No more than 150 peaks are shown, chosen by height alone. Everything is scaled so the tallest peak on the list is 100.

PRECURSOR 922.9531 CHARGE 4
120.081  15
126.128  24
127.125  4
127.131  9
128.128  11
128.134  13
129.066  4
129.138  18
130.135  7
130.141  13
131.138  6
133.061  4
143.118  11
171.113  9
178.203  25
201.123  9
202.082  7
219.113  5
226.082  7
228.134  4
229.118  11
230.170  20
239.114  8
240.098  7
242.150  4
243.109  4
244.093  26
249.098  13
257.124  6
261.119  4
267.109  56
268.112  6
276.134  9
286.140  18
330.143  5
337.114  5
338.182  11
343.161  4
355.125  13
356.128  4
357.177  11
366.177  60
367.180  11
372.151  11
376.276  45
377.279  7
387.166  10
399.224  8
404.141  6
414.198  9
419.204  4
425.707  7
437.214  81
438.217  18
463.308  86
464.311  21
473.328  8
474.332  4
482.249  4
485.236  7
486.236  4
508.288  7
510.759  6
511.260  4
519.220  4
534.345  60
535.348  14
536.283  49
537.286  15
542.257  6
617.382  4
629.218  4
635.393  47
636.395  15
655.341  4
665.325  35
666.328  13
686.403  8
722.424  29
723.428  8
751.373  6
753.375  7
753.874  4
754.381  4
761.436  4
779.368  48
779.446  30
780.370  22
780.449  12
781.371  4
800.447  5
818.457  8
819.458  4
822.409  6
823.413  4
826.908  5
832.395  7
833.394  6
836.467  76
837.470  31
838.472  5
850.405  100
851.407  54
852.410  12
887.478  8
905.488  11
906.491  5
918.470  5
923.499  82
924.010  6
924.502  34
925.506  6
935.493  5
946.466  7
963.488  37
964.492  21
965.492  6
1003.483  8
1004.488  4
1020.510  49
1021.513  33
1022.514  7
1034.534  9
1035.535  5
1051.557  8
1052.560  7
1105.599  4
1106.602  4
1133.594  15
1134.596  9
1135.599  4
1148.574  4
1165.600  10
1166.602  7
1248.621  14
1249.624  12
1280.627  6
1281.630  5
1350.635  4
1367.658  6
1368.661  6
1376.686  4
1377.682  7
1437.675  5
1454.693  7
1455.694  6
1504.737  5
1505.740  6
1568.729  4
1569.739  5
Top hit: (ac)-SHVAVENALGLDQQFAGLDLNSSDNQSGGSTASK(tmt)
Confidence in the match: 0.99
Modifications: acetylation on the N-terminus and a TMT 6/10/11-plex tag on K34
Chemical formula: C151[13C]4H247N44[15N]O59
Calculated monoisotopic mass: 3687.7815 Da
Intensity explained: 88%
Cleavages seen: 26 of 33
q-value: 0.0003
Protein match: ATP-dependent RNA helicase DDX3X (Ddx3x, Q62167)
Protein positions: 2-35
Species: Mus musculus
Neutral mass: 3687.783 Da
Order not fixed by the main ion series: S1-H2, F15-L20, Q26-S27
Explained peaks: 850.405 -> b8, 463.308 -> y2, 437.214 -> b4, 836.467 -> y7, 534.345 -> y3, 366.177 -> b3, 267.109 -> b2, 851.407 -> b8 13C, 1020.510 -> b10, 536.283 -> b5, 779.368 -> b7, 635.393 -> y4, 376.276 -> y1, 963.488 -> b9, 665.325 -> b6, 1021.513 -> b10 13C, 837.470 -> y7 13C, 779.446 -> y6, 722.424 -> y5, 244.093 -> EN internal, 126.128 -> reporter, 780.370 -> b7 13C, 964.492 -> b9 13C, 464.311 -> y2 13C, 230.170 -> cleaved tag, 129.138 -> reporter, 438.217 -> b4 13C, 286.140 -> GLD internal, 120.081 -> immonium F, 1133.594 -> b11, 537.286 -> b5 13C, 636.395 -> y4 13C, 535.348 -> y3 13C, 1248.621 -> b12, 666.328 -> b6 13C, 249.098 -> b2-18, 130.141 -> reporter, 128.134 -> reporter, 780.449 -> y6 13C, 1249.624 -> b12 13C, 852.410 -> b8 13C2, 372.151 -> DQQ internal, 229.118 -> VE internal, 143.118 -> VA-28 internal, 905.488 -> y8-18, 357.177 -> LDQ internal, 367.180 -> b3 13C, 128.128 -> reporter, 338.182 -> a3, 1165.600 -> y10, 1134.596 -> b11 13C, 171.113 -> VA internal, 1034.534 -> y9-17, 127.131 -> reporter, 276.134 -> QF internal, 414.198 -> AVEN internal, 201.123 -> VE-28 internal, 723.428 -> y5 13C, 818.457 -> y7-18, 239.114 -> a2, 1003.483 -> b10-17, 1051.557 -> y9, 399.224 -> VAVE internal, 1022.514 -> b10 13C2, 130.135 -> reporter, 1454.693 -> y13, 377.279 -> y1 13C, 425.707 -> b8^2+, 226.082 -> EN-18 internal, 946.466 -> b9-17, 485.236 -> LDQQ internal, 1052.560 -> y9 13C, 1166.602 -> y10 13C, 832.395 -> b8-18, 202.082 -> NS internal, 1377.682 -> b13 13C, 508.288 -> a5, 131.138 -> reporter, 965.492 -> b9 13C2, 833.394 -> b8-18 13C, 510.759 -> b10^2+, 1367.658 -> y12, 751.373 -> a7, 257.124 -> QQ internal, 1368.661 -> y12 13C, 822.409 -> a8, 404.141 -> NSSD internal, 1455.694 -> y13 13C, 1505.740 -> b14 13C, 1280.627 -> y11, 268.112 -> b2 13C, 1504.737 -> b14, 906.491 -> y8-18 13C, 1035.535 -> y9-17 13C, 219.113 -> b4^2+, 1281.630 -> y11 13C, 330.143 -> NQS internal, 935.493 -> a9, 1569.739 -> y14 13C, 838.472 -> y7 13C2, 1437.675 -> y13-17, 127.125 -> reporter, 129.066 -> AG internal, 482.249 -> b9^2+, 781.371 -> b7 13C2, 1568.729 -> y14, 228.134 -> LN internal, 1376.686 -> b13, 1350.635 -> y12-17, 243.109 -> NQ internal, 486.236 -> LDQQ internal 13C, 1106.602 -> a11 13C, 242.150 -> ALG internal, 761.436 -> y6-18, 419.204 -> b4-18, 1004.488 -> b10-17 13C, 617.382 -> y4-18, 519.220 -> DQQF internal, 1105.599 -> a11, 1135.599 -> b11 13C2, 511.260 -> b10^2+ 13C, 1148.574 -> y10-17, 343.161 -> VEN internal, 819.458 -> y7-18 13C, 823.413 -> a8 13C

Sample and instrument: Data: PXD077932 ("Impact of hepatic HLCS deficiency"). organism=Mus musculus. The sample: run type: fraction series; material: liver; genotype: Hlcs floxed; time: 24 h fasted; tmt mix: eGFP-injected control and iCre-injected Hlcs liver knockout; fraction: 16. The sample was digested using trypsin. The instrument was Orbitrap Fusion Lumos, and the fragmentation method was HCD.